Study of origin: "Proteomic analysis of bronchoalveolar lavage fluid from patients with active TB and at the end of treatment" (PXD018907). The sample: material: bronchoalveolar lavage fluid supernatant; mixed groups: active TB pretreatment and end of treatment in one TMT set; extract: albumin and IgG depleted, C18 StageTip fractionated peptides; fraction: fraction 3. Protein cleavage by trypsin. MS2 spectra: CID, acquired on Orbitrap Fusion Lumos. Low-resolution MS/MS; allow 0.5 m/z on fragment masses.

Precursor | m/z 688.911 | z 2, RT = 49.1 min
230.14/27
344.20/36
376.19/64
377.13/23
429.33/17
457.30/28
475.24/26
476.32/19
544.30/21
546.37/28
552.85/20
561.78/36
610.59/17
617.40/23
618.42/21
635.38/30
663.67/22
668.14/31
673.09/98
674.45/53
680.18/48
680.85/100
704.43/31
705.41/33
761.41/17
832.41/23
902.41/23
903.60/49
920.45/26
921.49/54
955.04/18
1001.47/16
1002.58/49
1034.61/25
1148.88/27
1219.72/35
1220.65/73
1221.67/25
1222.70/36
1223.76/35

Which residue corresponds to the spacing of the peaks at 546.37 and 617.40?
Gap of 71.03 observed, consistent with residue mass 71.04 for alanine (A).

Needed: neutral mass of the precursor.
1375.807 Da, the result of (m/z minus 1.00728) times 2.

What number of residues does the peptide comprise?
Its length is 9 residues.

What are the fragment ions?
376.19  y_1
475.24  y_2
546.37  y_3
617.40  y_4
704.43  y_5
920.45  y_7
344.20  b_1
544.30  b_3
902.41  b_7
1001.47  b_8
429.33  a_2
457.30  b_2 or y_2-H2O
680.18  prec-H2O 2+
680.85  prec-NH3 2+
377.13  y_1 M+1

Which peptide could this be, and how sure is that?
(tmt)-NLSESAAVK(tmt)
ID confidence: 99%
Not ruled out: -

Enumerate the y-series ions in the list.
y1, y2, y3, y4, y5 and y7.

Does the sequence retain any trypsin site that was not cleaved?
Zero.

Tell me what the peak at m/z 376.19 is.
m/z 376.19: y_1, the last residue (K), charge 1+.

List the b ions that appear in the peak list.
b1, b3, b7 and b8.